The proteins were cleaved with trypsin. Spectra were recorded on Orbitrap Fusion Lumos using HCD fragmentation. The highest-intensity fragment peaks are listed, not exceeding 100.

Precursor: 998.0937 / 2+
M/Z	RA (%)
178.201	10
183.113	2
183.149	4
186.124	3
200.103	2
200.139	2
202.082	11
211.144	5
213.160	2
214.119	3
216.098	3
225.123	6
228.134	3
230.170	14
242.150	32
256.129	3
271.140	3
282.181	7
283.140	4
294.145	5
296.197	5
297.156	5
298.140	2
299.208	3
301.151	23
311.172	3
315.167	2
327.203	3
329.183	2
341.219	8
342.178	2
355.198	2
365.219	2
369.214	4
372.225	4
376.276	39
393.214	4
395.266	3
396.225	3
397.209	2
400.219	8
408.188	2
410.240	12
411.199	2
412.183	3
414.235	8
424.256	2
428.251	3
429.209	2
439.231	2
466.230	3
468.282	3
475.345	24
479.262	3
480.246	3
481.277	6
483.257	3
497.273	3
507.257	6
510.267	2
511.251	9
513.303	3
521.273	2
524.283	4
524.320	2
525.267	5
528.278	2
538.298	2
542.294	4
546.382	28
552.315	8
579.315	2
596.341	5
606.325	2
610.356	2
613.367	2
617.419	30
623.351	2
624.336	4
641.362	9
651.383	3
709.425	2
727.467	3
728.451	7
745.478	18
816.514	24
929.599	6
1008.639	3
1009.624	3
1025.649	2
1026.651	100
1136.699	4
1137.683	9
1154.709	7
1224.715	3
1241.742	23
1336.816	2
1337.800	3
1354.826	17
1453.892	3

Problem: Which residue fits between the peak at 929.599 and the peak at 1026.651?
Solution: A gap of 97.052 fits proline (P), residue mass 97.053.

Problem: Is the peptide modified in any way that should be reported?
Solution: Yes. Mods: a TMT 6/10/11-plex tag on K17.

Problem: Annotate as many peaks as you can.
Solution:
376.276  y1+
475.345  y2+
546.382  y3+
617.419  y4+
745.478  y5+
816.514  y6+
929.599  y7+
1026.651  y8+
1154.709  y9+
1241.742  y10+
1354.826  y11+
1453.892  y12+
242.150  b2+
341.219  b3+
428.251  b4+
542.294  b5+
641.362  b6+
728.451  y5-NH3+
1009.624  y8-NH3+
1137.683  y9-NH3+
1224.715  y10-NH3+
1336.816  y11-H2O+
1337.800  y11-NH3+
225.123  b2-NH3+
410.240  b4-H2O+
524.283  b5-H2O+
525.267  b5-NH3+
623.351  b6-H2O+
624.336  b6-NH3+
613.367  a6+
183.149  int(PL-CO)
186.124  int(NV-CO)
200.103  int(AQ)
200.139  int(QV-CO)
202.082  int(SN)
211.144  int(PL)
213.160  int(VL)
214.119  int(NV)
216.098  int(SQ)
228.134  int(QV)
271.140  int(AQA)
282.181  int(PLA)
283.140  int(VSN-H2O)
297.156  int(QVS-H2O)
301.151  int(VSN)
311.172  int(LSQ-H2O)
315.167  int(QVS)
327.203  int(NVL)
329.183  int(LSQ)
342.178  int(AQAA)
400.219  int(VSNV)
414.235  int(SNVL)
429.209  int(QVSN)
481.277  int(PLAQA)
552.315  int(PLAQAA)
230.170  intact tag

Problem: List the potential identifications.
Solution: LQVSNVLSQPLAQAAVK[+229.1629]
ID confidence: almost certain

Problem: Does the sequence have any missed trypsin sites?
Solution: None were missed.

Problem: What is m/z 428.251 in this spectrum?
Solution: The m/z 428.251 peak is b4+, meaning the first 4 residues (LQVS), charge 1+.

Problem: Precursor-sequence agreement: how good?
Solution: We calculate m/z 998.0936, so the error is +0.1 ppm.

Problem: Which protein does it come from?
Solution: Dolichyl-diphosphooligosaccharide--protein glycosyltransferase subunit 2 (Rpn2, Q9DBG6), residues 290 to 306.